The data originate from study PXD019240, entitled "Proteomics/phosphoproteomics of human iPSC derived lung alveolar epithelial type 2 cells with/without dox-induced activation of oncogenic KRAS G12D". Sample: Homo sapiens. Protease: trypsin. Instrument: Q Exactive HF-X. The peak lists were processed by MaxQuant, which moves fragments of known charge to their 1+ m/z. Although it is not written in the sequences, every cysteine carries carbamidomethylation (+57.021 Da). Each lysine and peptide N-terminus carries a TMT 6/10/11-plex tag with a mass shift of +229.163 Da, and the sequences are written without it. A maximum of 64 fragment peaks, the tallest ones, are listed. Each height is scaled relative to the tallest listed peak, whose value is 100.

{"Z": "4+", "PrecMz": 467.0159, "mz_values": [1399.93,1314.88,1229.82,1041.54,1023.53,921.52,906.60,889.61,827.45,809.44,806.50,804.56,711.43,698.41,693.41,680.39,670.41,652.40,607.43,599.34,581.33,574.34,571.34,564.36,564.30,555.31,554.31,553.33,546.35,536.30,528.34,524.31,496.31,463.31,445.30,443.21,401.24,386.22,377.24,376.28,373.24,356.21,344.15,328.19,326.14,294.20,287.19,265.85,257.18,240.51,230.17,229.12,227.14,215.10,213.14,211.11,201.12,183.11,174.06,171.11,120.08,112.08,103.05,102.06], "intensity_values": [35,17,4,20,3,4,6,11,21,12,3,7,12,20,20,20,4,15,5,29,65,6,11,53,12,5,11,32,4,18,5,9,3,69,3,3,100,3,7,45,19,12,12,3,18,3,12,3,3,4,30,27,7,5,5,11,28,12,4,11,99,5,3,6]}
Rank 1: GNPTVEVDLFTSK (confidence 0.99)
Modified residues: only the fixed ones
Theoretical neutral mass: 1864.0348 Da
Precursor error: -0.1 ppm
Share of listed intensity explained: 76%
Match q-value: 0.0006
Species: Homo sapiens
Observed mass: 1864.034 Da
Annotated peaks: {"b2": 401.24, "Imm-F": 120.08, "y2": 463.31, "b4-H2O": 581.33, "y3": 564.36, "y1": 376.28, "tag ion": 230.17, "b4": 599.34, "int TV": 201.12, "int VE": 229.12, "b6": 827.45, "b8": 1041.54, "y4-H2O": 693.41, "b5-H2O": 680.39, "b5": 698.41, "a2": 373.24, "int EVD-H2O": 326.14, "y4²⁺": 356.21, "int TV-H2O": 183.11, "b1": 287.19, "y4": 711.43, "b6-H2O": 809.44, "int EVD": 344.15, "int VE-H2O": 211.11, "a4": 571.34, "Imm-E": 102.06, "int VD": 215.10, "a5": 670.41, "y3-H2O": 546.35, "y6-H2O": 921.52, "int VEV": 328.19, "b8-H2O": 1023.53, "y2-H2O": 445.30, "y5-H2O": 806.50, "int VEVD": 443.21}